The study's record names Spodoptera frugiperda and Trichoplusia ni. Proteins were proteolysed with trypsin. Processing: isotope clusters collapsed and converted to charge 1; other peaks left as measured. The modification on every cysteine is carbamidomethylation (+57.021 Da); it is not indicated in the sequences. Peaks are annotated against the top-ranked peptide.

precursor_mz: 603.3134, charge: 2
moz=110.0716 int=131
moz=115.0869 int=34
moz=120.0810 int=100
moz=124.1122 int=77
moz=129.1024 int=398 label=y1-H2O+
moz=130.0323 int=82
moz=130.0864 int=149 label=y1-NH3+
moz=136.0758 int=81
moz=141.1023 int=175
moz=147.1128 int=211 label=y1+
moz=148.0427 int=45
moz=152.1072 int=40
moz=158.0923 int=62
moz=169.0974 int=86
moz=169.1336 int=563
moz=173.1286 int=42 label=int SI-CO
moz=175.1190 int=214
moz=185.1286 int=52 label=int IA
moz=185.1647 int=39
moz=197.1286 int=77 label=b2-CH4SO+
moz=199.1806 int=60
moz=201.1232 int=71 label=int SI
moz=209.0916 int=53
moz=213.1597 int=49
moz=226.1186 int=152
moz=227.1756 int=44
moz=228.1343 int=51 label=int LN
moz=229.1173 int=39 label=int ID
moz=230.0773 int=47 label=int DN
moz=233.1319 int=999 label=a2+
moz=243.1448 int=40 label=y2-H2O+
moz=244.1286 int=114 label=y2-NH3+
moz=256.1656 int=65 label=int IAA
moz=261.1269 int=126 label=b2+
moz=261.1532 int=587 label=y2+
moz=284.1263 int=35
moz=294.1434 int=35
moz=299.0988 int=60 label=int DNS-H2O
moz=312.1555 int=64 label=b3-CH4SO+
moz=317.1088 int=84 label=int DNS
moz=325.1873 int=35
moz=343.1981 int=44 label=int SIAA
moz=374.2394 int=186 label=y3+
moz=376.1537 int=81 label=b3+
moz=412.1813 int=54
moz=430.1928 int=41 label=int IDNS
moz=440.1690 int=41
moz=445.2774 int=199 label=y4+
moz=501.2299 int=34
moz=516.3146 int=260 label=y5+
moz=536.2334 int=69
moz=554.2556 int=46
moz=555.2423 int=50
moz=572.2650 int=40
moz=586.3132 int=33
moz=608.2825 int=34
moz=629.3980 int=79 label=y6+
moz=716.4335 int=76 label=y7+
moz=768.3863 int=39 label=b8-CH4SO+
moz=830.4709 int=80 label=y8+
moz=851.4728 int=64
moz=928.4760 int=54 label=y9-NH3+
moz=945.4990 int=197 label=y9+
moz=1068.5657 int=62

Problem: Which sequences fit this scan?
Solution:
  M(+15.99)IDNSIAALNK	very strong

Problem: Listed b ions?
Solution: b2 and b3.

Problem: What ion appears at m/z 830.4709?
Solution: m/z 830.4709 represents y8+, namely the last 8 residues (NSIAALNK), charge 1+.

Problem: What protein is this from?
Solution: Uncharacterized protein LOC118266696 (LOC118266696, A0A9R0EIH2, Spodoptera frugiperda), residues 353 to 363; it is shared, with other genes numbering 2.

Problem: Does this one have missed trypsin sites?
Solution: Zero missed sites.